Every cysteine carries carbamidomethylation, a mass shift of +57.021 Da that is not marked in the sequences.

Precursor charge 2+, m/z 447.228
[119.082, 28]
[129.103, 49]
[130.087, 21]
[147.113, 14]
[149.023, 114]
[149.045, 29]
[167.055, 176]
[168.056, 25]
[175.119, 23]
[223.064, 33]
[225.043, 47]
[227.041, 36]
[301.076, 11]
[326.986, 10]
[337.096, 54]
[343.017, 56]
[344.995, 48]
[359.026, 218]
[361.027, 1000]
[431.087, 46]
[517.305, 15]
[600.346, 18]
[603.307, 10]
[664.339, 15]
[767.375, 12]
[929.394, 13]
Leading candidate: TQM[+15.9949]LAASR
Est. probability: 90%
Mods: oxidation on M3
Formula: C35H64N12O13S
Theoretical neutral mass: 892.4437 Da
Matched intensity: 3%
Bonds covered: 3 of 7
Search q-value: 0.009
Measured neutral mass: 892.441 Da
Stretches of unproven order: T1-Q2, L4-S7
Peak annotations:
175.119,y1+
517.305,y5+
600.346,y6-CH4SO+
664.339,y6+

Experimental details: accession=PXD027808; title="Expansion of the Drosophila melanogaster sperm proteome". The analysed material came from Drosophila melanogaster. Proteomic analysis of sperm isolated from seminal vesicles of Drosophila melanogaster males to expand the sperm proteome. Sperm came from 7-day-old virgin and mated males, about 300 males pooled per replicate, with two biological replicates per condition planned. Sperm in LDS buffer with reducing agent, 1D SDS-PAGE, in-gel trypsin digestion; nano C18 EASY-spray column, 120 min acetonitrile gradient; Q Exactive, data-dependent Top 20 MS/MS. Conditions of this sample: strain: w1118; material: sperm from seminal vesicles; time: 7 days old; medium: cornmeal medium. The proteins were cleaved with trypsin. The experiment used Q Exactive as its mass spectrometer.